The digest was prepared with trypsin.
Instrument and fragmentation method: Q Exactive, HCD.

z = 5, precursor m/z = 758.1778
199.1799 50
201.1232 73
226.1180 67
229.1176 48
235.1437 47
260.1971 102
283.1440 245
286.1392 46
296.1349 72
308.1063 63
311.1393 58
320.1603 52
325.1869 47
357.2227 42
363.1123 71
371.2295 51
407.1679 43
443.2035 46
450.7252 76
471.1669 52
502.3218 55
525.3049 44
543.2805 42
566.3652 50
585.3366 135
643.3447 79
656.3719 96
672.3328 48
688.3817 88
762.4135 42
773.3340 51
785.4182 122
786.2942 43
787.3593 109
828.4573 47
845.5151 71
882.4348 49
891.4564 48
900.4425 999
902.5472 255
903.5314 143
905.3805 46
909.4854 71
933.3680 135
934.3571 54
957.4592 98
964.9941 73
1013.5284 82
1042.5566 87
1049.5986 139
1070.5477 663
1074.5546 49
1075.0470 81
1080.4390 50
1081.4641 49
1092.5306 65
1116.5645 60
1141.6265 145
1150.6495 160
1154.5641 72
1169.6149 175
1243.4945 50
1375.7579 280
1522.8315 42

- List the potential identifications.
  ISRVEAEDLGVYYC(cam)WQGTHFPQTFGGGTKLEIK (99%)

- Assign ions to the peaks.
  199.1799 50 ?
201.1232 73 b2
226.1180 67 internal PQ
229.1176 48 internal VE
235.1437 47 ?
260.1971 102 y2
283.1440 245 ?
286.1392 46 internal DLG
296.1349 72 internal GTH
308.1063 63 ?
311.1393 58 ?
320.1603 52 internal GVY
325.1869 47 ?
357.2227 42 b3
363.1123 71 ?
371.2295 51 y3-H2O
407.1679 43 ?
443.2035 46 internal GTHF
450.7252 76 b8++
471.1669 52 ?
502.3218 55 y4
525.3049 44 y10++
543.2805 42 ?
566.3652 50 ?
585.3366 135 b5
643.3447 79 ?
656.3719 96 b6
672.3328 48 ?
688.3817 88 y13++
762.4135 42 ?
773.3340 51 ?
785.4182 122 b7
786.2942 43 ?
787.3593 109 ?
828.4573 47 ?
845.5151 71 y8
882.4348 49 b8-H2O
891.4564 48 ?
900.4425 999 b8
902.5472 255 ?
903.5314 143 ?
905.3805 46 ?
909.4854 71 y17++
933.3680 135 ?
934.3571 54 ?
957.4592 98 ?
964.9941 73 y18-NH3++
1013.5284 82 b9
1042.5566 87 a10
1049.5986 139 y10
1070.5477 663 b10
1074.5546 49 ?
1075.0470 81 ?
1080.4390 50 ?
1081.4641 49 ?
1092.5306 65 ?
1116.5645 60 ?
1141.6265 145 a11
1150.6495 160 y11
1154.5641 72 ?
1169.6149 175 b11
1243.4945 50 ?
1375.7579 280 y13
1522.8315 42 y14

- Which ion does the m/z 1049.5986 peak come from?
  The peak at m/z 1049.5986 is assigned to y10, which represents the last 10 residues (FGGGTKLEIK), charge 1+.

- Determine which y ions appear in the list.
  y2, y4, y8, y10, y11, y13, y14 and y17.